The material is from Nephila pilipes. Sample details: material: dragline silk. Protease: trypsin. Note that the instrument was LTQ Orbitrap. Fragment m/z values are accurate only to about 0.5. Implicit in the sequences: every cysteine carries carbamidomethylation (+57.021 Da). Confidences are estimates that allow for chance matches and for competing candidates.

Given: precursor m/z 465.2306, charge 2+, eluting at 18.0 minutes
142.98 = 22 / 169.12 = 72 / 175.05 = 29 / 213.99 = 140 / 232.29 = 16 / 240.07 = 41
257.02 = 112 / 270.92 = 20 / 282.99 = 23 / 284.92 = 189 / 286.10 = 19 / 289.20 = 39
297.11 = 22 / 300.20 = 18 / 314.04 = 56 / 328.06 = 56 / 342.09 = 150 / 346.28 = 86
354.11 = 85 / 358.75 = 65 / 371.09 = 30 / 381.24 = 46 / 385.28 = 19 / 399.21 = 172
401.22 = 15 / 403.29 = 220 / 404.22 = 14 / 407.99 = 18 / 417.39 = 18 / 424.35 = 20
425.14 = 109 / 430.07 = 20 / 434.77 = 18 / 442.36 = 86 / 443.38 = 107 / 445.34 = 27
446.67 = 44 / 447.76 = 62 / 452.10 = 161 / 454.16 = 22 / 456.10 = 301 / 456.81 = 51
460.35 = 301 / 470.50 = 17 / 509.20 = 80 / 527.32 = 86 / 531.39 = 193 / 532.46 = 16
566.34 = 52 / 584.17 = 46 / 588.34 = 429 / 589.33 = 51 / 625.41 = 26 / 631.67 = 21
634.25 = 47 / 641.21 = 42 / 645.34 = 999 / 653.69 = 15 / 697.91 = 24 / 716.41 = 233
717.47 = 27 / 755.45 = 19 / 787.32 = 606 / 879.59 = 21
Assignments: 175.05 [y1 +R], 289.20 [y3 +GG], 531.39 [y6 +GGQ], 716.41 [y9 +GGA], 358.75 [y9²⁺], 787.32 [y10 +A], 142.98 [b2 +AA], 213.99 [b3 +A], 328.06 [b5 +GG], 641.21 [b9], 381.24 [b6-H2O], 399.21 [b6 or y4-H2O], 532.46 [y6 13C], 717.47 [y9 13C]
Likeliest peptide: AAAGGAGGQGGR
Confidence in the match: very strong
Next best: nothing close
Chemical formula: C35H60N16O14
Monoisotopic mass: 928.4475 Da
Precursor mass error: -0.9 ppm
Cleavages seen: 6 of 11
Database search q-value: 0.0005
Source protein: Major ampullate spidroin 3C variant 1 (MaSp3C1, A0A8X6USJ2)
Protein positions: 401-412
Order taken from the database: G7-Q9